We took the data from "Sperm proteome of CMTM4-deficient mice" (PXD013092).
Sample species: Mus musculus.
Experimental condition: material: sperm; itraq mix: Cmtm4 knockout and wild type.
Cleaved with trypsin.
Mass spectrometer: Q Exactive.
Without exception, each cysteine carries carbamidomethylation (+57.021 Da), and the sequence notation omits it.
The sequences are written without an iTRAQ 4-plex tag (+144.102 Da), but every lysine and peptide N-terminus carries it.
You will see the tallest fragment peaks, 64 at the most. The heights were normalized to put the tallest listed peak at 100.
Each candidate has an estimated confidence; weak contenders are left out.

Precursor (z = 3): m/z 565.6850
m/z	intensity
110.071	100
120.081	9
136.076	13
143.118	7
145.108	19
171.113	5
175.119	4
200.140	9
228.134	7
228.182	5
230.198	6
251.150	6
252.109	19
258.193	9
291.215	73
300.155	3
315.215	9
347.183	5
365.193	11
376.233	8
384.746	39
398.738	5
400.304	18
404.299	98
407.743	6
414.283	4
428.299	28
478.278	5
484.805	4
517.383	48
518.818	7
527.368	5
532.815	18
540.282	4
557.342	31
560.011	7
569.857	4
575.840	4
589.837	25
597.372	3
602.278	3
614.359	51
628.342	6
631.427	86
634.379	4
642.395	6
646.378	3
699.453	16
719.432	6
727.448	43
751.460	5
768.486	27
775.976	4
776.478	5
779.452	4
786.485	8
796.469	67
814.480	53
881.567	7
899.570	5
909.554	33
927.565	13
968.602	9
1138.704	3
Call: LGIEGLSLHNILK, 99%
Mods: only the fixed ones | Calculated mass: 1694.0334 Da | Precursor mass error: -0.2 ppm | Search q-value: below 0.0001 | Taxon: Mus musculus | Order taken from the database: none
Fragment matches: H immonium = 110.071, internal GI-CO = 143.118, intact tag = 145.108, internal GI = 171.113, internal NI-CO = 200.140, internal NI = 228.134, a1 = 230.198, internal LH = 251.150, internal HN = 252.109, b1 = 258.193, y1 = 291.215, internal GIE = 300.155, b2 = 315.215, internal LHN = 365.193, y5-NH3(2+) = 376.233, y5(2+) = 384.746, a3 = 400.304, y2 = 404.299, b3 = 428.299, internal LHNI = 478.278, y7(2+) = 484.805, y3 = 517.383, b9(2+) = 532.815, b4 = 557.342, precursor-NH3(3+) = 560.011, y9(2+) = 569.857, b10(2+) = 589.837, b5 = 614.359, y4 = 631.427, y10(2+) = 634.379, b11(2+) = 646.378, a6 = 699.453, y12(2+) = 719.432, b6 = 727.448, y5-NH3 = 751.460, y5 = 768.486, a7 = 786.485, b7-H2O = 796.469, b7 = 814.480, y6 = 881.567, a8 = 899.570, b8-H2O = 909.554, b8 = 927.565, y7 = 968.602, y9 = 1138.704